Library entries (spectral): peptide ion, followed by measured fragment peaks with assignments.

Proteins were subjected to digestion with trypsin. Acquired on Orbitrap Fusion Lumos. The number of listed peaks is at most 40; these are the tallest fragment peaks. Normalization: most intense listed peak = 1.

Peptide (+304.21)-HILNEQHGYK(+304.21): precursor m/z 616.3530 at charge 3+
110.071		0.396 "H immonium"
226.816		0.400
226.832		0.153
230.170		0.216
305.215		0.189 "whole tag"
391.747		0.222 "b4²⁺"
404.736		0.292 "y4²⁺"
442.273		0.752 "b1"
451.320		0.655 "y1"
456.266		0.291 "b5²⁺"
464.780		0.135
468.276		0.215
520.296		0.193 "b6²⁺"
522.358		0.154
539.317		0.116
555.359		0.404 "b2"
584.368		0.862
610.352		0.253 "p-H2O³⁺"
614.381		0.343 "y2"
668.440		0.218 "b3"
671.404		1.000 "y3"
694.441		0.184
711.397		0.131
765.481		0.138
782.486		0.139 "b4"
808.462		0.299 "y4"
844.455		0.153
846.462		0.231
846.966		0.269
911.527		0.253 "b5"
1007.590		0.120
1012.606		0.223
1039.587		0.277 "b6"
1071.606		0.355
1073.614		0.246
1074.589		0.322
1075.627		0.317
1076.624		0.447
1077.631		0.864
1536.801		0.116
Estimated confidence: near certain, 99%